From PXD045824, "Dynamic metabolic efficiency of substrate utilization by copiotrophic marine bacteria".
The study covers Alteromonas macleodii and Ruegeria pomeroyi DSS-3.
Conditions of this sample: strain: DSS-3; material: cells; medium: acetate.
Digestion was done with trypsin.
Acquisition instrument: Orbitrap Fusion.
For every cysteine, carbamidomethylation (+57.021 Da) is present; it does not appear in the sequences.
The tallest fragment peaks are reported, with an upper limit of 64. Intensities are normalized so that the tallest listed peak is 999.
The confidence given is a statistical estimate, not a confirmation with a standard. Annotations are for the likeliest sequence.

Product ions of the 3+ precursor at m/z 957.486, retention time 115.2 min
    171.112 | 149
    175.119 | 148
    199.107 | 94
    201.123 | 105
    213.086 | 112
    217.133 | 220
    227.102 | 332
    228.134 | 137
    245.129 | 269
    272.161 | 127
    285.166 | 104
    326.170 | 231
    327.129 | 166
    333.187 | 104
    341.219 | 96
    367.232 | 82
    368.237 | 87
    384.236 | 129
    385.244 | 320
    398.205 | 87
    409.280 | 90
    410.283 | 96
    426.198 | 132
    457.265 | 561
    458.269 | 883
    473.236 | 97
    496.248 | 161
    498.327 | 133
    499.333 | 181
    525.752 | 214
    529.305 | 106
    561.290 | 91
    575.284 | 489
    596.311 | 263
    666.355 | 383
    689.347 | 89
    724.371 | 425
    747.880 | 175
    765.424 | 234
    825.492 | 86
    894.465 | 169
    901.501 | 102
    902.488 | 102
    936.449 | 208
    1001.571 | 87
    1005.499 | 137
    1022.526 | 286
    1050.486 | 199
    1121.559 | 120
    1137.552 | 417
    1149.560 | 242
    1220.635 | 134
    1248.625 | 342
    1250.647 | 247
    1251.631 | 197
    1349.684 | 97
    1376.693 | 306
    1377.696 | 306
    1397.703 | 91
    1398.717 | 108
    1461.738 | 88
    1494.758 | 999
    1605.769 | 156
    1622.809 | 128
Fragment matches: y1 (175.119), y3 (333.187), y4 (496.248), y6 (666.355), y7 (765.424), y8 (894.465), y9 (1022.526), y10 (1137.552), y11 (1250.647), y12 (1397.703), y13 (1494.758), y13++ (747.880), y14 (1622.809), b3 (285.166), b4 (384.236), b6 (596.311), b7 (724.371), b9 (936.449), b10 (1050.486), b10++ (525.752), b11 (1149.560), b11++ (575.284), b12 (1248.625), b13 (1376.693), y9-NH3 (1005.499), y14-NH3 (1605.769), a11 (1121.559), a12 (1220.635), GL internal (171.112), PD internal (213.086), PF-CO internal (217.133), VQ internal (228.134), PF internal (245.129), PDN internal (327.129), PDNV internal (426.198), PFID internal (473.236), b13 isotope (1377.696), y12 isotope (1398.717)
ID: AGRVPDQPDNVVQPFIDQEVGLYASR
Confidence: very strong, 99%
PTMs: none | Theoretical neutral mass: 2869.4359 Da | Intensity explained: 66% | Protein match: Transcriptional regulator, LysR family (SPO3240, Q5LNG5) | Taxon: Ruegeria pomeroyi | Order not shown by the fragments: A1-R3, P5-D6, P8-D9, G21-L22, A24-S25